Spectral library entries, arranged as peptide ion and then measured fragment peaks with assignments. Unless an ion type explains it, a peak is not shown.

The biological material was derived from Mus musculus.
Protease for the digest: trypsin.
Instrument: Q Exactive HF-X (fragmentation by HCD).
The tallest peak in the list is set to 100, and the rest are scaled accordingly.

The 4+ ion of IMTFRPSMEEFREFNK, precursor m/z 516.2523
147.113   34 <y1>
217.137   100 <a2>
245.132   16 <b2>
405.224   16 <int TFR>
408.224   6 <y3>
420.722   20 <y6 2+>
485.239   4 <y7 2+>
606.625   66 <y14 3+>
650.305   37 <y15 3+>
650.639   52 <y15 3+ isotope>
707.327   13 <y11 2+>
1081.486   7 <y8-NH3>
1098.512   5 <y8>
Assignment confidence: confident, 99%

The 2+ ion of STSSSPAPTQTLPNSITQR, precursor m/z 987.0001
141.102   3 <int PA-CO>
169.097   5 <int PA>
171.077   4 <b2-H2O>
175.119   8 <y1>
185.092   3 <int SP>
189.087   7 <b2>
238.119   2 <int SPA-H2O>
256.129   6 <int SPA>
258.108   13 <b3-H2O>
276.119   3 <b3>
303.178   5 <y2>
309.155   5 <int PTQ-H2O>
327.166   6 <int PTQ>
345.140   8 <b4-H2O>
404.226   20 <y3>
428.214   5 <int PTQT>
432.172   13 <b5-H2O>
450.182   4 <b5>
495.259   4 <int PAPTQ>
517.309   4 <y4>
541.298   7 <int PTQTL>
600.262   9 <b7-H2O>
618.272   6 <b7>
669.362   5 <y12-H2O 2+>
669.861   7 <y12-NH3 2+>
678.367   30 <y12 2+>
713.887   5 <y13 2+>
753.406   5 <y14-H2O 2+>
762.412   33 <y14 2+>
805.928   9 <y15 2+>
815.437   100 <y7>
926.423   2 <b10-H2O>
928.522   20 <y8>
1027.468   2 <b11-H2O>
1029.569   24 <y9>
1045.487   2 <b11>
1140.563   5 <b12-H2O>
1157.627   11 <y10>
1258.674   5 <y11>
1337.713   3 <y12-H2O>
1338.708   5 <y12-NH3>
1355.728   83 <y12>
1426.766   9 <y13>
1505.820   1 <y14-H2O>
1523.819   42 <y14>
1610.855   4 <y15>
Assignment confidence: confident, 99%

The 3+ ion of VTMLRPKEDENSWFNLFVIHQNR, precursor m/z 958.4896
332.162   21 <b3>
417.219   26 <y3>
554.279   75 <y4>
601.350   43 <b5>
667.365   74 <y5>
766.436   60 <y6>
913.500   100 <y7>
1026.587   36 <y8>
1140.611   66 <y9>
1287.696   56 <y10>
1400.673   13 <b12>
1586.752   12 <b13>
Assignment confidence: confident, 99%

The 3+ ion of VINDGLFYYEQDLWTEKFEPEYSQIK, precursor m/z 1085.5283
260.198   17 <y2>
287.099   54 <int NDG>
327.202   14 <b3>
343.162   12 <int IND>
400.182   49 <int INDG>
475.288   25 <y4>
481.242   13 <b5-H2O>
482.226   16 <b5-NH3>
499.251   34 <b5>
638.354   21 <y5>
742.377   13 <b7-NH3>
864.446   100 <y7>
899.453   12 <y14 2+>
956.970   13 <y15 2+>
993.493   30 <y8>
1140.561   46 <y9>
1167.056   50 <y18 2+>
1248.589   62 <y19 2+>
1268.649   32 <y10>
1322.118   81 <y20 2+>
1498.742   50 <y12>
1521.706   29 <y24 2+>
1684.817   38 <y13>
1797.904   19 <y14>
1912.927   13 <y15>
Assignment confidence: confident, 99%

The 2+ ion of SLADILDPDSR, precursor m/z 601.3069
86.097   52 <immonium L/I>
173.129   100 <a2>
201.123   72 <b2>
262.151   39 <y2>
272.160   17 <b3>
300.156   7 <int LAD>
369.176   6 <b4-H2O>
387.187   18 <b4>
457.201   3 <y4-NH3>
472.278   4 <a5>
474.230   58 <y4>
482.260   2 <b5-H2O>
500.272   4 <b5>
589.257   14 <y5>
702.341   24 <y6>
815.424   12 <y7>
930.450   14 <y8>
1001.490   20 <y9>
Assignment confidence: confident, 99%